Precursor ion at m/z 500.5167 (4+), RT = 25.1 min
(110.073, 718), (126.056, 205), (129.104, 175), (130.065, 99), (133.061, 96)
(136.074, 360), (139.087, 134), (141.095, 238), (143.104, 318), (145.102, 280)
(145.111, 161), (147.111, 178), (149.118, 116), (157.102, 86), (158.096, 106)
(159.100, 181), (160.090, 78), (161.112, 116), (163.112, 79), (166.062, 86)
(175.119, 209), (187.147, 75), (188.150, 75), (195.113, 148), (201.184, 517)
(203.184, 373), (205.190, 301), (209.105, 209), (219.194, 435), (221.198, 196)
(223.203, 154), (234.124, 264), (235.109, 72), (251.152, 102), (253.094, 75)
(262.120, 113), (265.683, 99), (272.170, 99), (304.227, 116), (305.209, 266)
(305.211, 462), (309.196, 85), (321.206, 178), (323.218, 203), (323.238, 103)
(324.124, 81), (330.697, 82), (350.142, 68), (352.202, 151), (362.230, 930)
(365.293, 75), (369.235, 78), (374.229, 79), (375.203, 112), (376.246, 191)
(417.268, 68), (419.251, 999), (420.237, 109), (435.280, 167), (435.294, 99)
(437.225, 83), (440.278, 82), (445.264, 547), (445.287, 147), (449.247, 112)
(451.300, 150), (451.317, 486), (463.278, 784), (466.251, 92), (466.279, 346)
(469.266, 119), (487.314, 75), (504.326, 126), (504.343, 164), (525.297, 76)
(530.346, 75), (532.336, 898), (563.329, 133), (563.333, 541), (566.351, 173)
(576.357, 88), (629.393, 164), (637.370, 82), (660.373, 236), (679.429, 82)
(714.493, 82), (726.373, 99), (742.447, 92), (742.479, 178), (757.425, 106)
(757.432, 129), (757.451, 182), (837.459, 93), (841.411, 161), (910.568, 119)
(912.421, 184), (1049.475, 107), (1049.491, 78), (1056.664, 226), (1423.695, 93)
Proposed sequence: [iTRAQ8plex]-GTINFLHADC[Carbamidomethyl]DK[iTRAQ8plex], confident
Mods: an iTRAQ 8-plex tag on the N-terminus, carbamidomethylation on C10 and an iTRAQ 8-plex tag on K12
Precursor mass error: -3.9 ppm
Cleavages seen: 9 of 11
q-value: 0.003
Precursor neutral mass: 1998.038 Da
Peaks accounted for:
110.07  imm(H)
305.21  intact tag
362.23  b1
375.20  internal INF
435.28  a2
437.23  y8+++
445.26  b2-H2O
451.32  y1
463.28  b2
566.35  y2
576.36  b3
726.37  y3
841.41  y4
1049.49  y6
1423.70  y9
Further peaks fit a co-eluting peptide: [iTRAQ8plex]-NLPLPPPPPPR, charge 3, m/z 500.31; its peaks: y1 175.12, y2 272.17, y4 466.28, b2 532.34, y5 563.33, b3 629.39, b4 742.48, y7 757.43

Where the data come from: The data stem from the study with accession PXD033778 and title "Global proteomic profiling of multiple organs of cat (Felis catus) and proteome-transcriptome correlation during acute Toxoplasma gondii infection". The sample under study is from Felis catus. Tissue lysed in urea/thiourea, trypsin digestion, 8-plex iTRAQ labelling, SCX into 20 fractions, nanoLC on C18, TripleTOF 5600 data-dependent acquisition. Experimental condition: time: 7 days post-infection. Proteins were proteolysed with trypsin. Data were collected on TripleTOF 5600.